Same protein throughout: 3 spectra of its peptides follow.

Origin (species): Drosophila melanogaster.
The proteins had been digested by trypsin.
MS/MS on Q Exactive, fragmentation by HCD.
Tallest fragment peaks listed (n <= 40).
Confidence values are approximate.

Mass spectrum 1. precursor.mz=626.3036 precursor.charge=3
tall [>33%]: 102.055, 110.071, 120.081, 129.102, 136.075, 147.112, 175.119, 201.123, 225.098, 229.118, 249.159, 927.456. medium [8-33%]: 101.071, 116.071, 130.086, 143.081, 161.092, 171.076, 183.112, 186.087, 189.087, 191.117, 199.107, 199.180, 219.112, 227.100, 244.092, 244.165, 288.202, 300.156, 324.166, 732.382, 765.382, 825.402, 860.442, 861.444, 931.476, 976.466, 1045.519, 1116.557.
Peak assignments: 101.071 -> immonium Q; 102.055 -> immonium E; 120.081 -> immonium F; 129.102 -> y1-H2O; 130.086 -> y1-NH3; 147.112 -> y1; 201.123 -> a2; 229.118 -> b2; 244.165 -> y2; 300.156 -> b3; 732.382 -> y6; 860.442 -> y7; 931.476 -> y8; 1045.519 -> y9; 1116.557 -> y10
First choice: VEAFENAANAQNSMRPK (0.99)

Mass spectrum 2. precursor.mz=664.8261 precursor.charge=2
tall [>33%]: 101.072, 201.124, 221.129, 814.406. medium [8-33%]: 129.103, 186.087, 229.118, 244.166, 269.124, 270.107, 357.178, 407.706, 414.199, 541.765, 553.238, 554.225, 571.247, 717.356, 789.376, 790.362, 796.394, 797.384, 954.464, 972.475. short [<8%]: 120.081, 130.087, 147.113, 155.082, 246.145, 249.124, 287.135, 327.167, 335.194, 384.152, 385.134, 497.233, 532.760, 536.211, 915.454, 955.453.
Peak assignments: 101.072 -> immonium Q; 129.103 -> y1-H2O; 130.087 -> y1-NH3; 147.113 -> y1; 155.082 -> PG internal; 186.087 -> QG internal; 201.124 -> a2; 229.118 -> b2; 244.166 -> y2; 269.124 -> QGT-H2O internal; 287.135 -> QGT internal; 357.178 -> b3; 407.706 -> y8++; 414.199 -> b4; 497.233 -> b5-H2O; 541.765 -> y11-H2O++; 571.247 -> PGSNNT internal; 717.356 -> y7; 796.394 -> y8-H2O; 797.384 -> y8-NH3; 814.406 -> y8; 915.454 -> y9; 954.464 -> y10-H2O; 955.453 -> y10-NH3; 972.475 -> y10
First choice: DLQGTPGSNNTPK (0.99)

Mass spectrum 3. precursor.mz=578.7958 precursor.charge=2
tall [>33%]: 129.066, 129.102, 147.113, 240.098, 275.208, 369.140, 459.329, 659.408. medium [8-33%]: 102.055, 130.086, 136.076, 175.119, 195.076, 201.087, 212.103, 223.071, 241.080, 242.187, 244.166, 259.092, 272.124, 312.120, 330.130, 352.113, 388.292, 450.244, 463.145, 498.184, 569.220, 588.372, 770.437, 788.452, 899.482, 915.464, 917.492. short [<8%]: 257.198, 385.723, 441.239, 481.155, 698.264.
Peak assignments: 102.055 -> immonium E; 129.102 -> y1-H2O; 130.086 -> y1-NH3; 147.113 -> y1; 201.087 -> EA internal; 212.103 -> a2; 223.071 -> b2-NH3; 240.098 -> b2; 241.080 -> EE-H2O internal; 242.187 -> LK internal; 257.198 -> y2-H2O; 259.092 -> EE internal; 272.124 -> AEA internal; 275.208 -> y2; 312.120 -> EEA-H2O internal; 330.130 -> EEA internal; 352.113 -> b3-NH3; 369.140 -> b3; 385.723 -> y7-H2O++; 388.292 -> y3; 450.244 -> y8-H2O++; 459.329 -> y4; 481.155 -> b4-NH3; 498.184 -> b4; 569.220 -> b5; 588.372 -> y5; 659.408 -> y6; 698.264 -> b6; 770.437 -> y7-H2O; 788.452 -> y7; 899.482 -> y8-H2O; 917.492 -> y8
First choice: [Gln->pyro-Glu]-QQEEAEALKK (0.99)

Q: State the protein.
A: RE52507p (Incenp, Q8IGP7).

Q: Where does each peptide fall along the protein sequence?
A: VEAFENAANAQNSMRPK (474-490), DLQGTPGSNNTPK (494-506), QQEEAEALKK (648-657).

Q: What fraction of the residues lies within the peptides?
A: The coverage comes to 40 of 781 residues, or 5%.